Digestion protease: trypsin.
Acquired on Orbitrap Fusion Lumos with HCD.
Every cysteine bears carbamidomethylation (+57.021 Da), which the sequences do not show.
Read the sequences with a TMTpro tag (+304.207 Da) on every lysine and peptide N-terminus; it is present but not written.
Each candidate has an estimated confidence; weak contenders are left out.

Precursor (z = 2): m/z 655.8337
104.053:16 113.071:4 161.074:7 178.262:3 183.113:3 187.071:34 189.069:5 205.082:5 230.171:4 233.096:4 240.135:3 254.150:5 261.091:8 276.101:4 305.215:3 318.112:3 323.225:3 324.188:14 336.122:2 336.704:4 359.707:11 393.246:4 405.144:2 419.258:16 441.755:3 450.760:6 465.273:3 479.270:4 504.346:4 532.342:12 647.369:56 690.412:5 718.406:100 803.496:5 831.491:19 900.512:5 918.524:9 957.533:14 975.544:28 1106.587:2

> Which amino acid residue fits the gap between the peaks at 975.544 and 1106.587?
The two peaks differ by 131.043; this matches methionine (M), residue mass 131.040.

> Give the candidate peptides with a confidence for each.
NIDALSGMEG
P(correct): 99%
Other candidates: none found

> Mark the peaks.
718.406  b_4
647.369  b_3
187.071  y_2-H2O
975.544  b_7
831.491  b_5
104.053  Imm-M
419.258  b_1
957.533  b_7-H2O
532.342  b_2
918.524  b_6
261.091  internal-ME
161.074  internal-GM-CO
803.496  a_5
205.082  y_2
690.412  a_4
900.512  b_6-H2O
189.069  internal-GM
276.101  internal-SGM
233.096  internal-ME-CO
504.346  a_2
318.112  y_3-H2O
305.215  tag ion
405.144  internal-SGME
1106.587  b_8
336.122  y_3